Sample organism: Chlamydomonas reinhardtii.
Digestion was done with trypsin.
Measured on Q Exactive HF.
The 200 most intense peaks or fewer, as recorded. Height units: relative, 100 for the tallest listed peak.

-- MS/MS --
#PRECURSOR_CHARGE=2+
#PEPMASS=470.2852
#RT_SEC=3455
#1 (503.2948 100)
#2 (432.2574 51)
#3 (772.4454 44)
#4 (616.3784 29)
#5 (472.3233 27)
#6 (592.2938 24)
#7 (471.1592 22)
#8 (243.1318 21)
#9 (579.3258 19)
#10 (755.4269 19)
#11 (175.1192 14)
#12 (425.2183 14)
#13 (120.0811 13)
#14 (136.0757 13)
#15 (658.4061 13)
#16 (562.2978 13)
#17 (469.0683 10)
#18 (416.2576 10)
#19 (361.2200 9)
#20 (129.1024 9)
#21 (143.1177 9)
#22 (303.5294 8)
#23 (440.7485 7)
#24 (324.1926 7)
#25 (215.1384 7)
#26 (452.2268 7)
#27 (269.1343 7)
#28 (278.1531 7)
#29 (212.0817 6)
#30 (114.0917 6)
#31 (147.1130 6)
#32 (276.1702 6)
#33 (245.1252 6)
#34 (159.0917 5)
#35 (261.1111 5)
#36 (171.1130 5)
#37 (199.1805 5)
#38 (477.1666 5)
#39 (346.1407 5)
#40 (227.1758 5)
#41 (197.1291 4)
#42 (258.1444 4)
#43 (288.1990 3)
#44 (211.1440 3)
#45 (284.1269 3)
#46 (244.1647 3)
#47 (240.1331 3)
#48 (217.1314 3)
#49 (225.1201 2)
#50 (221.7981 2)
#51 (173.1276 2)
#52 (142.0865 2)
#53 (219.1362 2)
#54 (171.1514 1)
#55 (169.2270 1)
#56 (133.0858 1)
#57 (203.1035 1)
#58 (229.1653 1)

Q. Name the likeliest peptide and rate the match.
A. [Gln->pyro-Glu]-QVLLAAVSR
ID confidence: 0.99

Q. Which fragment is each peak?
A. y1+ 175.1192, AVS-H2O internal 240.1331, y2-NH3+ 245.1252, AVS internal 258.1444, b3+ 324.1926, y3+ 361.2200, y4+ 432.2574, y5+ 503.2948, y6+ 616.3784

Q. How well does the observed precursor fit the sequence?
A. The theoretical value, m/z 470.2847, yields a relative error of +1.0 ppm.

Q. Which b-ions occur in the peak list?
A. b3.

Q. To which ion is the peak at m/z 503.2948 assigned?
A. m/z 503.2948 = y5+; the last 5 residues (AAVSR), charge 1+.

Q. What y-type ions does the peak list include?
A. y1, y3, y4, y5 and y6.